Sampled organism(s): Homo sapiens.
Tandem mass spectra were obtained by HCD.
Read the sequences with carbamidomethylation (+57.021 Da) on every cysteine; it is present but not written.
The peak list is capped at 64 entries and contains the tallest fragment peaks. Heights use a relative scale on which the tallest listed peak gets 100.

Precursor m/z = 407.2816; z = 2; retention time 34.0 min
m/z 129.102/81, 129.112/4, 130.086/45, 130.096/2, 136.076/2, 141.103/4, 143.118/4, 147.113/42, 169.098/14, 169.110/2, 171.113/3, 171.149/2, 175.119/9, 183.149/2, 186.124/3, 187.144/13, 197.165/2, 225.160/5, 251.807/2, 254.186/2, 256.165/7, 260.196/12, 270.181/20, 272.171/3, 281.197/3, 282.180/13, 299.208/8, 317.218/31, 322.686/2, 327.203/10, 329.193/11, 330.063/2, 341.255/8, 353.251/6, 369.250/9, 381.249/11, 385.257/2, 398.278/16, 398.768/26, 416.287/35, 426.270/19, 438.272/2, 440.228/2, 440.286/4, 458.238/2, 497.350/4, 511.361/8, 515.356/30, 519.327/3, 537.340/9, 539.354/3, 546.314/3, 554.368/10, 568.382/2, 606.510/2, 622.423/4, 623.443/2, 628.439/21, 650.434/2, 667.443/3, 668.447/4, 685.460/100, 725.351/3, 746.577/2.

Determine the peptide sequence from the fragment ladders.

Precursor m/z 407.2816 at 2+ works out to 812.549 Da neutral mass.

y-ion series, C-terminus onward, starting at 19.018 (water plus a proton):
y1 147.113: +128.095 = K
y2 260.196: +113.083 = L/I
y3 317.218: +57.022 = G
y4 416.287: +99.069 = V
y5 515.356: +99.069 = V
y6 628.439: +113.083 = L/I
y7 685.460: +57.021 = G
What is left from the last y ion to MH+: 128.10 = K

b series (read from the N-terminus; start 1.007, a proton):
b2 186.124: +185.117 = possibly G + K
b3 299.208: +113.084 = L/I
b4 398.278: +99.070 = V
b5 497.350: +99.072 = V
b6 554.368: +57.018 = G
b7 667.443: +113.075 = L/I
What is left from the last b ion to MH+ less water: 128.10 = K

The peptide KGIVVGIK is the match, with a theoretical mass of 812.548 Da. Caveat: nothing in these steps tells L from I.

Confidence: firm, 99%
Peak annotations: y1-H2O+ (129.102), y1-NH3+ (130.086), int GI-CO (143.118), y1+ (147.113), b2-NH3+ (169.098), int GI (171.113), b2+ (186.124), int VVG (256.165), y2+ (260.196), int GIV (270.181), b3-H2O+ (281.197), b3-NH3+ (282.180), b3+ (299.208), y3+ (317.218), int GIVV (369.250), b4-NH3+ (381.249), b4+ (398.278), prec-NH3++ (398.768), y4+ (416.287), b5+ (497.350), y5+ (515.356), b6-NH3+ (537.340), b6+ (554.368), y6+ (628.439), b7+ (667.443), y7+ (685.460)